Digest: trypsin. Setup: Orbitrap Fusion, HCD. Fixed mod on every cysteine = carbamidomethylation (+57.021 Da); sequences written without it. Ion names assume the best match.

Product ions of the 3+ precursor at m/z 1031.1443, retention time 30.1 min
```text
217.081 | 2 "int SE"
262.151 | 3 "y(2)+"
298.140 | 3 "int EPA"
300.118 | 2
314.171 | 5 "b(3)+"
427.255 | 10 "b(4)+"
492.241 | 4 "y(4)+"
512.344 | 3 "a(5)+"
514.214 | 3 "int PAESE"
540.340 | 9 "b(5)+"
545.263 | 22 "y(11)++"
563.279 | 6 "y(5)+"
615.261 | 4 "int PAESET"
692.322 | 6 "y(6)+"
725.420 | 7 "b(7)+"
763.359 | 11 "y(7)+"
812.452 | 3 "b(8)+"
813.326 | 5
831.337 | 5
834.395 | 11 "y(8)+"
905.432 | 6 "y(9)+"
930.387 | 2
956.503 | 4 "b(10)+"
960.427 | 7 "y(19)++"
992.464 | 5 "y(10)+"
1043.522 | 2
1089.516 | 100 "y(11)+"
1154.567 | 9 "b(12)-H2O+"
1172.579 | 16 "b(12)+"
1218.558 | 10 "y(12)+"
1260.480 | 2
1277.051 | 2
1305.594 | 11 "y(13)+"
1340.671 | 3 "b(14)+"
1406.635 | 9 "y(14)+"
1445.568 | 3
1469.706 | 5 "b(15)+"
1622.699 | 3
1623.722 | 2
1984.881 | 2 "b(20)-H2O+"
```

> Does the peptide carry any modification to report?
Modifications to report: none.

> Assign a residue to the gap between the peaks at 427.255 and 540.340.
Here the gap is 113.085, a match for leucine or isoleucine (L/I) with its residue mass of 113.084.

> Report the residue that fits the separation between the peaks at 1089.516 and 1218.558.
With a residue mass of 129.043, glutamate (E) matches the gap of 129.042.

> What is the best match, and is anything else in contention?
LAELIGQSGSSEPAESETSEPSAAAEATESR (prob. 0.99)

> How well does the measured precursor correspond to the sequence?
Using the theoretical m/z of 1031.1444, one obtains an error of -0.1 ppm.

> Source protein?
Carbon monoxide dehydrogenase subunit G (CoxG) (FEAC_06330, A0A0D8FX17), residues 141 to 171.

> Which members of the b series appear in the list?
b3, b4, b5, b7, b8, b10, b12, b14 and b15.

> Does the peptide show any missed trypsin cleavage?
Zero missed sites.